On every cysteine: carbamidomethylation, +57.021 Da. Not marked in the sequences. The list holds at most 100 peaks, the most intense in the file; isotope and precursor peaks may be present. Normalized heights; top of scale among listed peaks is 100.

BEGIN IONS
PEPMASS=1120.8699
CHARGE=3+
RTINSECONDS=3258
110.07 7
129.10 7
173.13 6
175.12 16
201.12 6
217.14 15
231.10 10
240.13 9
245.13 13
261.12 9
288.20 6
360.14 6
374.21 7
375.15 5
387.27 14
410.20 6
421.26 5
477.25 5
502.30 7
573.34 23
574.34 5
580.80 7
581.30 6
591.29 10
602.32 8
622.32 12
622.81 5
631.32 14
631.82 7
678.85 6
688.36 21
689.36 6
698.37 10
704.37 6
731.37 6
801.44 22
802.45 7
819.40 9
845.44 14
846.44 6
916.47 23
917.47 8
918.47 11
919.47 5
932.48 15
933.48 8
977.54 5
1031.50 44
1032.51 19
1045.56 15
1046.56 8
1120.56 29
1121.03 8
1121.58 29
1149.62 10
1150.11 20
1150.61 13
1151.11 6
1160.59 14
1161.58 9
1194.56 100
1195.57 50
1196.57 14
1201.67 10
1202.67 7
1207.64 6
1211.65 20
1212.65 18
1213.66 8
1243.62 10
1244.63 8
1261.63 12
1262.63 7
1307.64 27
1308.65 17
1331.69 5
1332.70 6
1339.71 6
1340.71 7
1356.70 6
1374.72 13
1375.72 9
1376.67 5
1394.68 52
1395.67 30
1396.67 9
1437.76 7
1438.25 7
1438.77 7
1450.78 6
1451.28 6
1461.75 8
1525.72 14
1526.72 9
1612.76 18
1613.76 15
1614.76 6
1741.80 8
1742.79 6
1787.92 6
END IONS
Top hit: TEEKPIFSLDTISSAESMSIYDDIDADVLR (0.99)
Molecular formula: C145H230N34O55S
Calculated monoisotopic mass: 3359.5966 Da
Precursor mass error: -2.6 ppm
Backbone bonds with an ion: 25 of 29
Annotated peaks:
y10	1194.56
y12	1394.68
y10 iso1	1195.57
y9	1031.50
y12 iso1	1395.67
y11	1307.64
y5	573.34
y8	916.47
y7	801.44
y6	688.36
y9 iso1	1032.51
y14	1612.76
y11 iso1	1308.65
y1	175.12
b9	1045.56
b8	932.48
y14 iso1	1613.76
b10	1160.59
y3	387.27
b7	845.44
y13	1525.72
b11++	631.32
y10 iso2	1196.57
b12	1374.72
b11	1261.63
b11-H2O++	622.32
b2	231.10
b11-H2O	1243.62
b6	698.37
y13 iso1	1526.72
b10 iso1	1161.58
y12 iso2	1396.67
b12 iso1	1375.72
y15	1741.80
y8 iso1	917.47
b11-H2O iso1	1244.63
b9 iso1	1046.56
b8 iso1	933.48
b13	1461.75
b11 iso1	1262.63
b11++ iso1	631.82
y4	502.30
y7 iso1	802.45
b10++	580.80
int SL	201.12
b3	360.14
b7 iso1	846.44
y15 iso1	1742.79
b10++ iso1	581.30
y14 iso2	1614.76
b12-H2O	1356.70
b12-H2O++	678.85
int SL-CO	173.13
y6 iso1	689.36
b13++	731.37
y2	288.20
int SSAE	375.15
b11-H2O++ iso1	622.81
y12-H2O	1376.67
y5 iso1	574.34

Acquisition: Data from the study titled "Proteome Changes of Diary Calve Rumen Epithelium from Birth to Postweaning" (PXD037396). Sample organism: Bos taurus. The sample: strain: Holstein; material: rumen epithelium. Digest: trypsin. Fragmentation by HCD; spectra measured on Q Exactive HF.